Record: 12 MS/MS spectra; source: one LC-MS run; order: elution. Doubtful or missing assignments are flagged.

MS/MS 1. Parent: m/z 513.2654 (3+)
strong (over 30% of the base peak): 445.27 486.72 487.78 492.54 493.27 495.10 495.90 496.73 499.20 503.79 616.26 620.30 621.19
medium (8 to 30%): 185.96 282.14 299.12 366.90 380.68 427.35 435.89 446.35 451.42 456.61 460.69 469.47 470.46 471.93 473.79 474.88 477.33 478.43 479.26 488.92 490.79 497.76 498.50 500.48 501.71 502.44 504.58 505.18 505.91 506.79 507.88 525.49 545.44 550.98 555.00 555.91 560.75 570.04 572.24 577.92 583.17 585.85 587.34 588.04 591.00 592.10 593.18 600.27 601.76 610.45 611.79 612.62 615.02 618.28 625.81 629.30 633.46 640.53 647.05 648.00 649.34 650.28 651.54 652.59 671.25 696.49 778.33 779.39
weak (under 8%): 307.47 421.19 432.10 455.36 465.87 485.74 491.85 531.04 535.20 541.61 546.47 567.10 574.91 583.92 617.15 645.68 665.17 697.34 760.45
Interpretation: [Carbamidomethyl]-KIPGFC[Carbamidomethyl]EGGFQIK [about even]; K[Carbamidomethyl]IPGFC[Carbamidomethyl]EGGFQIK [less likely]
What each peak is (top candidate): 299.12 = b2, 380.68 = b6²⁺ or y7-H2O²⁺, 445.27 = b7²⁺, 473.79 = b8²⁺, 493.27 = b9-H2O²⁺, 502.44 = b9²⁺, 535.20 = y4, 600.27 = b5, 620.30 = y11²⁺, 649.34 = y6, 696.49 = b12²⁺, 760.45 = b6, 778.33 = y7

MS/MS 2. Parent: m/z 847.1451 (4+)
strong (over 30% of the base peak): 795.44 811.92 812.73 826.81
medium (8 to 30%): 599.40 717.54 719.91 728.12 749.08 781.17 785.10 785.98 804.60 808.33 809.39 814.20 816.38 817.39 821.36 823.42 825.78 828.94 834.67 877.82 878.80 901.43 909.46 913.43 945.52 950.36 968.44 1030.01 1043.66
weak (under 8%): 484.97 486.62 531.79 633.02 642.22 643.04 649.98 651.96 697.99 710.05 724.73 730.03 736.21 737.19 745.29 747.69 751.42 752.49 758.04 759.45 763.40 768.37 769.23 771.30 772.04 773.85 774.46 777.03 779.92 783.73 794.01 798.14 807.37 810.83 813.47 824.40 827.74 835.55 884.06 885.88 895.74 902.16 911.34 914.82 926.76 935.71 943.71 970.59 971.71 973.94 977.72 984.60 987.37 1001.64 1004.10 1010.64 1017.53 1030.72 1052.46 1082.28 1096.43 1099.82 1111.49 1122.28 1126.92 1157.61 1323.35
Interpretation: [Carbamidomethyl]-LQQIC[Carbamidomethyl]RDSEDEEAWIQETEPSAASTHLGK [less likely]; LQQIC[Carbamidomethyl]RDSE[Carbamidomethyl]DEEAWIQETEPSAASTHLGK [less likely]; LQQIC[Carbamidomethyl]RD[Carbamidomethyl]SEDEEAWIQETEPSAASTHLGK [less likely]; LQQIC[Carbamidomethyl]RDSED[Carbamidomethyl]EEAWIQETEPSAASTHLGK [less likely]
What each peak is (top candidate): 781.17 = b12²⁺, 785.10 = y15²⁺, 816.38 = b13²⁺, 877.82 = y16²⁺, 909.46 = b14²⁺, 913.43 = y17²⁺, 968.44 = y10, 1030.01 = b16²⁺ or y27³⁺

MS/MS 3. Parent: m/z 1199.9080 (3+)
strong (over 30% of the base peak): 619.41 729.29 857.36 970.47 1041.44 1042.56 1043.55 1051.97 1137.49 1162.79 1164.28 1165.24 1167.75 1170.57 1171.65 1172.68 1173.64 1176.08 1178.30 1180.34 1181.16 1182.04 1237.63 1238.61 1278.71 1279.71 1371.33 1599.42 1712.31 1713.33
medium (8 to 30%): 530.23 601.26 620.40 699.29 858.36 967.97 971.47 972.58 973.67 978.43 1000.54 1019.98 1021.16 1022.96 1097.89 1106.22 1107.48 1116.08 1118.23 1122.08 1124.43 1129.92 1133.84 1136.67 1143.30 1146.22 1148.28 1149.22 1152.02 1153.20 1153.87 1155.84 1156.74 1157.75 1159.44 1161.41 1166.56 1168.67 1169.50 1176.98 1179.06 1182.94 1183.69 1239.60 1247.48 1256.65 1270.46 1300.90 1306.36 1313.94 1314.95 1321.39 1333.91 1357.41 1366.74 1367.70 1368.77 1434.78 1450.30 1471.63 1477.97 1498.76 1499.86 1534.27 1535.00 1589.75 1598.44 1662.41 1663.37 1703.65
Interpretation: RGNNSAVGSNADLTIEEDEEEEPVALQQAQQVR as its M+1 isotope [highly likely]
Explained intensity: 29%
Cleavages seen: 13 of 32
What each peak is: 530.23 = y4, 601.26 = y5, 619.41 = y11²⁺, 699.29 = b7, 729.29 = y6, 857.36 = y7, 858.36 = y7 13C, 970.47 = y8, 971.47 = y8 13C, 1041.44 = y9, 1042.56 = y9 13C, 1051.97 = b20²⁺, 1116.08 = b21²⁺, 1180.34 = b22²⁺, 1237.63 = y11, 1238.61 = y11 13C, 1256.65 = b13, 1278.71 = b24²⁺, 1313.94 = b25²⁺, 1366.74 = y12, 1434.78 = b27²⁺, 1498.76 = b28²⁺, 1534.27 = b29²⁺, 1598.44 = b30²⁺, 1662.41 = b31²⁺

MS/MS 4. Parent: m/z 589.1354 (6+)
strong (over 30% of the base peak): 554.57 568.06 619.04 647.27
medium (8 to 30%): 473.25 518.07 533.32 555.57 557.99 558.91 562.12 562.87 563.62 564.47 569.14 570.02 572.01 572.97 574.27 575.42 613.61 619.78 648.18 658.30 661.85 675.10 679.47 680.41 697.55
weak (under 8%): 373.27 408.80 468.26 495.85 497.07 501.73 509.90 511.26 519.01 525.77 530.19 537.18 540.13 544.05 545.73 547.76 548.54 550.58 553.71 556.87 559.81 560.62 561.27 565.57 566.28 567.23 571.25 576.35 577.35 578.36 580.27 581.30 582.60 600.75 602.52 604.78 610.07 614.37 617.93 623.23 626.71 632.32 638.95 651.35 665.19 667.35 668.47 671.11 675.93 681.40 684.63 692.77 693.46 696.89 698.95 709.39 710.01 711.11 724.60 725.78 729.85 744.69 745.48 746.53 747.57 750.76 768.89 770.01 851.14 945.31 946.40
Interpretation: LLLQYNAEIDDITLDHLTPLHVAAHC[Carbamidomethyl]GH[Carbamidomethyl]HR [less likely]; LLLQYNAEIDDITLDHLTPLHVAAHC[Carbamidomethyl]GHH[Carbamidomethyl]R [less likely]; LLLQYNAEIDDITLDHLTPLHVAAH[Carbamidomethyl]C[Carbamidomethyl]GHHR [less likely]; LLLQYNAEIDDITLDHLTPLH[Carbamidomethyl]VAAHC[Carbamidomethyl]GHHR [less likely]
What each peak is (top candidate): 468.26 = b4, 619.78 = y10²⁺

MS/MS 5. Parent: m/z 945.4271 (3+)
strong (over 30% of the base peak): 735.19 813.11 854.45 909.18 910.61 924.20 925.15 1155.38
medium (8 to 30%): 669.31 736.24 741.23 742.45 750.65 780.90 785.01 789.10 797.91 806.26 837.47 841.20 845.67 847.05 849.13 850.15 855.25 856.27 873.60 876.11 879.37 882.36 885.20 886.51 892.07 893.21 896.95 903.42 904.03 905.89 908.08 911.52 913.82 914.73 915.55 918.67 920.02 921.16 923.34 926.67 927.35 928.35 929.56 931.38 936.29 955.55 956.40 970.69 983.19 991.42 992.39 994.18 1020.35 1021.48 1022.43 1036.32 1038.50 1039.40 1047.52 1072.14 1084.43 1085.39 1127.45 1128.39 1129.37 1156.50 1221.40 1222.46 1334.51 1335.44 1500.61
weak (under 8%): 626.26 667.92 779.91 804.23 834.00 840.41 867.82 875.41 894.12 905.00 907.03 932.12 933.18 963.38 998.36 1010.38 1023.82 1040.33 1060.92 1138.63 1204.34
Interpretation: [Carbamidomethyl]-GYHANFC[Carbamidomethyl]LGPC[Carbamidomethyl]PYIWSLDTQYSK [less likely]; GYH[Carbamidomethyl]ANFC[Carbamidomethyl]LGPC[Carbamidomethyl]PYIWSLDTQYSK [less likely]
What each peak is (top candidate): 626.26 = y5, 667.92 = b11²⁺, 741.23 = y6, 797.91 = b13²⁺, 854.45 = y7, 879.37 = y14²⁺ or a7, 908.08 = y15²⁺, 1020.35 = b8, 1021.48 = b8 13C, 1047.52 = b17²⁺, 1127.45 = y9, 1128.39 = y9 13C, 1155.38 = b19²⁺, 1334.51 = b11, 1500.61 = y12

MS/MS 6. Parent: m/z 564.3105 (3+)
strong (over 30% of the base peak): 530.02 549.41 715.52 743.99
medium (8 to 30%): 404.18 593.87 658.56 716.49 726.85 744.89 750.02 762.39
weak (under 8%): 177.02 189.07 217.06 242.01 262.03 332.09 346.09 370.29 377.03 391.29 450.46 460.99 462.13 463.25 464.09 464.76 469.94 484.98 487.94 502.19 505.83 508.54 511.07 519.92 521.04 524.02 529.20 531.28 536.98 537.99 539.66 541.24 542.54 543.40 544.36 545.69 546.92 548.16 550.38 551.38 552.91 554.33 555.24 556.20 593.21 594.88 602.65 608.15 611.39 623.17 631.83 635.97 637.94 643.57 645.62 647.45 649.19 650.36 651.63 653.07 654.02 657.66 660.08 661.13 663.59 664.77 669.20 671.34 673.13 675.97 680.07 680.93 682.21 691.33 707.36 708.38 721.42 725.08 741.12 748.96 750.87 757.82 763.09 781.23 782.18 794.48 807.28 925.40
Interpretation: [Carbamidomethyl]-FGDEFLGELRLPLK [about even]; [Carbamidomethyl]-FGDEFLGELRIPLK [less likely]
What each peak is (top candidate): 177.02 = a1, 262.03 = b2, 463.25 = y8²⁺, 519.92 = y9²⁺, 593.87 = y10²⁺, 611.39 = b10²⁺, 715.52 = y12²⁺, 743.99 = y13²⁺

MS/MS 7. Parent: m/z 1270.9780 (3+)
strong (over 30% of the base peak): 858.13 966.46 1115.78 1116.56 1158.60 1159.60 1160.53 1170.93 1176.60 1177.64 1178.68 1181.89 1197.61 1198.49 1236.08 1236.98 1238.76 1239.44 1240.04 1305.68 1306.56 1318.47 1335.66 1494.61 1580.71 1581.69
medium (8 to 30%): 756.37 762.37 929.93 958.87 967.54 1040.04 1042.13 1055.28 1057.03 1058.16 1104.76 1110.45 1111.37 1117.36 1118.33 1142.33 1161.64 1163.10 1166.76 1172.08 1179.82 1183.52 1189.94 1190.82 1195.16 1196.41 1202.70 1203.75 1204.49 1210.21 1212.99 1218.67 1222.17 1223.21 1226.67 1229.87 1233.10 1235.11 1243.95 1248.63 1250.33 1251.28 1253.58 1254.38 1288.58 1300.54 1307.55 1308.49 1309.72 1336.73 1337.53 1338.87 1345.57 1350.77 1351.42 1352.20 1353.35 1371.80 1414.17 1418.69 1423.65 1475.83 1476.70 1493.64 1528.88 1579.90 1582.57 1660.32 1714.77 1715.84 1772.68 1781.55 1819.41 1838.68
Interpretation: [Carbamidomethyl]-VLALYNQHNPGASASPC[Carbamidomethyl]C[Carbamidomethyl]VPQALEPLPIVYYVGR [less likely]; VLALYNQH[Carbamidomethyl]NPGASASPC[Carbamidomethyl]C[Carbamidomethyl]VPQALEPLPIVYYVGR [less likely]
What each peak is (top candidate): 756.37 = y6, 858.13 = y15²⁺, 966.46 = y8, 967.54 = y8 13C, 1040.04 = b19-H2O²⁺, 1110.45 = b9, 1116.56 = y19²⁺, 1158.60 = y10-H2O, 1159.60 = y20²⁺, 1176.60 = y10, 1177.64 = y10 13C, 1195.16 = y21²⁺, 1238.76 = y22²⁺, 1253.58 = b23²⁺, 1305.68 = y11, 1306.56 = y11 13C, 1318.47 = b24²⁺, 1335.66 = b12, 1336.73 = b12 13C, 1351.42 = y25²⁺, 1414.17 = b26-H2O²⁺, 1418.69 = y12, 1423.65 = b26²⁺, 1476.70 = y27²⁺ or b14-NH3, 1493.64 = b14, 1580.71 = b15, 1581.69 = b15 13C, 1714.77 = y15, 1715.84 = y15 13C

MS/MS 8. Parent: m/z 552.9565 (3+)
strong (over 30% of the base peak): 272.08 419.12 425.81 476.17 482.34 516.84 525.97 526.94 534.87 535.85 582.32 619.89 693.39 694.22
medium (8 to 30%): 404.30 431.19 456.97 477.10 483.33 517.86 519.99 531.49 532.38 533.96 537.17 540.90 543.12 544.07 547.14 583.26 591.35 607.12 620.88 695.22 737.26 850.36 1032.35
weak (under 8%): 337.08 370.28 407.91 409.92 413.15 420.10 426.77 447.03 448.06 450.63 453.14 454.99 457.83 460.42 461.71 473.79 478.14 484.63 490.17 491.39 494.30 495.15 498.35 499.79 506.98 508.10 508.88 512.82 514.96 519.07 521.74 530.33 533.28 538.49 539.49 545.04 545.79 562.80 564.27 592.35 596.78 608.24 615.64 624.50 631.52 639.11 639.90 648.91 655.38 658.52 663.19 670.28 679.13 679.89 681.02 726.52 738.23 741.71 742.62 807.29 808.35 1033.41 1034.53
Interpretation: [Carbamidomethyl]-HGSALDVLLSMGFPR [more likely than not]; H[Carbamidomethyl]GSALDVLLSMGFPR [less likely]
What each peak is (top candidate): 272.08 = y2, 404.30 = y7²⁺, 419.12 = y3, 420.10 = y3 13C, 425.81 = b8²⁺, 476.17 = y4, 477.10 = y4 13C, 482.34 = b9²⁺, 516.84 = b10-H2O²⁺, 525.97 = b10²⁺, 547.14 = precursor-H2O³⁺, 582.32 = b11-H2O²⁺, 591.35 = b11²⁺, 607.12 = y5, 608.24 = y5 13C, 619.89 = b12²⁺, 693.39 = b13²⁺, 694.22 = y6, 695.22 = y6 13C, 737.26 = b7, 738.23 = b7 13C, 807.29 = y7, 808.35 = y7 13C, 850.36 = b8

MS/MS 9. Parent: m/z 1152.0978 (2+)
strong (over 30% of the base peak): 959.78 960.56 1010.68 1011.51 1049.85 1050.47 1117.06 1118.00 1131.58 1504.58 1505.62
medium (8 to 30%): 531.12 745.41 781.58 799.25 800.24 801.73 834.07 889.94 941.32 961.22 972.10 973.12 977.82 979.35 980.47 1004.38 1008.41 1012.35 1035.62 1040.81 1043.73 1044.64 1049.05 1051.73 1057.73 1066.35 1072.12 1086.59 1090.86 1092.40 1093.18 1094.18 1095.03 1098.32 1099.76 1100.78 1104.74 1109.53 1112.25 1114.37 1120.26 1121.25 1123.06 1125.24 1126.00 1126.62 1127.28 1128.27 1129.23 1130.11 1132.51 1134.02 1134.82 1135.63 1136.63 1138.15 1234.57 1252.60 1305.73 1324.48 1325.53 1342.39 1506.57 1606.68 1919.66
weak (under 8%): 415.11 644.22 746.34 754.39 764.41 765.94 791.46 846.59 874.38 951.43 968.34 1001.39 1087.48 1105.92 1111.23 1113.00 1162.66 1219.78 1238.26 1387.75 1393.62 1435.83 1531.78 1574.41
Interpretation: [Carbamidomethyl]-LLTPTDTPEWLSFDVTGVVR [about even]
What each peak is: 531.12 = y5, 745.41 = y7, 799.25 = b7, 800.24 = b7 13C, 874.38 = y8-H2O, 959.78 = y17²⁺, 979.35 = y9, 980.47 = y9 13C, 1001.39 = y18-H2O²⁺, 1010.68 = y18²⁺, 1092.40 = y10, 1324.48 = b11, 1325.53 = b11 13C, 1393.62 = b12-H2O, 1504.58 = y13, 1505.62 = y13 13C

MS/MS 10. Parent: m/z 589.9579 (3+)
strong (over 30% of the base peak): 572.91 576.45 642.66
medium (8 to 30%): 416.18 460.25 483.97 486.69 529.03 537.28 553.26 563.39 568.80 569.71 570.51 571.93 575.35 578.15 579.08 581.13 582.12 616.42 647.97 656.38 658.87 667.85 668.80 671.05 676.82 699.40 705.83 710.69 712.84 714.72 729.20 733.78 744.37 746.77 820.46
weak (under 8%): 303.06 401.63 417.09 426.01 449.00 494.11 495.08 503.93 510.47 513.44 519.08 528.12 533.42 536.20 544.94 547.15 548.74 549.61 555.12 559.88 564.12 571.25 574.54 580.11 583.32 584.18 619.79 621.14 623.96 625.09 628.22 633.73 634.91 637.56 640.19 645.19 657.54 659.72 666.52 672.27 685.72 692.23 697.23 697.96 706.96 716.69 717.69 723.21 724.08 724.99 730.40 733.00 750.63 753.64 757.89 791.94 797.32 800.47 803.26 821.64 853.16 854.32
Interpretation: N[Deamidated]FSTC[Carbamidomethyl]LELGESLLQR [about even]
What each peak is: 416.18 = y3, 417.09 = y3 13C, 483.97 = b8²⁺, 576.45 = b10²⁺, 616.42 = y5, 676.82 = b12²⁺

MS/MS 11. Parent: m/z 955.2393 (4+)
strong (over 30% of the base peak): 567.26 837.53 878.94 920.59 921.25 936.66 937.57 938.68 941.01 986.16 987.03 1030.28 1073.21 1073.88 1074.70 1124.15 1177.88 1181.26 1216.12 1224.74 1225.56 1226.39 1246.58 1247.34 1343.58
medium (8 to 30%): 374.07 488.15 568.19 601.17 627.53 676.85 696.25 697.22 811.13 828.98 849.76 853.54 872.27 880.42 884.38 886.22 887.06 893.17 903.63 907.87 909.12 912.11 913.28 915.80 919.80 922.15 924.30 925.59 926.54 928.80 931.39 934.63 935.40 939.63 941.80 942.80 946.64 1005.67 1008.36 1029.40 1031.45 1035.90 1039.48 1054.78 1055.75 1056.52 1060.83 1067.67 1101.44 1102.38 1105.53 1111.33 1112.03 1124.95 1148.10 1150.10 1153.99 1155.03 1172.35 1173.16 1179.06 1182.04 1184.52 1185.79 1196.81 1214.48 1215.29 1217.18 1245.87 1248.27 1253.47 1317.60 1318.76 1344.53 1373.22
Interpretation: SSIAELNNNIQSVSDTSSVTFQYLTLLKDM[Carbamidomethyl]WKK [less likely]; SSIAELNNNIQSVSDTSSVTFQYLTLLKD[Carbamidomethyl]MWKK [less likely]; SSIAELNNNIQSVSDTSSVTFQYLTLLK[Carbamidomethyl]DMWKK [less likely]; SSIAELNNNIQSVSDTSSVTFQYLTLLKDMWK[Carbamidomethyl]K [less likely]
What each peak is (top candidate): 488.15 = b5, 601.17 = b6, 837.53 = b16²⁺, 878.94 = y22³⁺, 936.66 = y14²⁺, 986.16 = y15²⁺, 1005.67 = y7, 1039.48 = b10-NH3, 1056.52 = b10, 1073.21 = y17²⁺, 1177.88 = y30³⁺, 1181.26 = y19²⁺, 1184.52 = b11, 1224.74 = y20²⁺, 1317.60 = y22²⁺

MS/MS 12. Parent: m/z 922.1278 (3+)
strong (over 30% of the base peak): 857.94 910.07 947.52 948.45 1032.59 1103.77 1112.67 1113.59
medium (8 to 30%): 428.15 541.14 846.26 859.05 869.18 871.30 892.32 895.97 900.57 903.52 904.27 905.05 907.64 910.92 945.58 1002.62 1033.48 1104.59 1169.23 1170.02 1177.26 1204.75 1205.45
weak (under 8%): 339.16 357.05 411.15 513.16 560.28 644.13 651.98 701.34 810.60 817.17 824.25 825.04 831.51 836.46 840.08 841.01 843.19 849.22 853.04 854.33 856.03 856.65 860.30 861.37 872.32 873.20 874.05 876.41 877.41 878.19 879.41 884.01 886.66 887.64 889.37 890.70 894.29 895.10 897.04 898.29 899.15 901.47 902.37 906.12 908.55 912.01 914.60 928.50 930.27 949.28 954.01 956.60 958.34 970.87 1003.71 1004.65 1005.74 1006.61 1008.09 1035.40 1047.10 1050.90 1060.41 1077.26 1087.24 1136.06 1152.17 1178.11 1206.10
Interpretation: DLQAIC[Carbamidomethyl]GLSC[Carbamidomethyl]DELSSM[Carbamidomethyl]VLELKGLR [less likely]; DLQAIC[Carbamidomethyl]GLSC[Carbamidomethyl]DELSSMVLE[Carbamidomethyl]LKGLR [less likely]
What each peak is (top candidate): 357.05 = b3, 428.15 = b4, 541.14 = b5, 701.34 = b6, 846.26 = y22³⁺, 871.30 = b8, 872.32 = b8 13C, 947.52 = y16²⁺, 958.34 = b9, 1032.59 = y18²⁺, 1103.77 = y19-H2O²⁺, 1112.67 = y19²⁺, 1169.23 = y20²⁺, 1204.75 = y21²⁺, 1205.45 = a11

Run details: Protein digestion was performed with trypsin. Fragmentation | CID. MS2 resolution: low (0.5 m/z tolerance).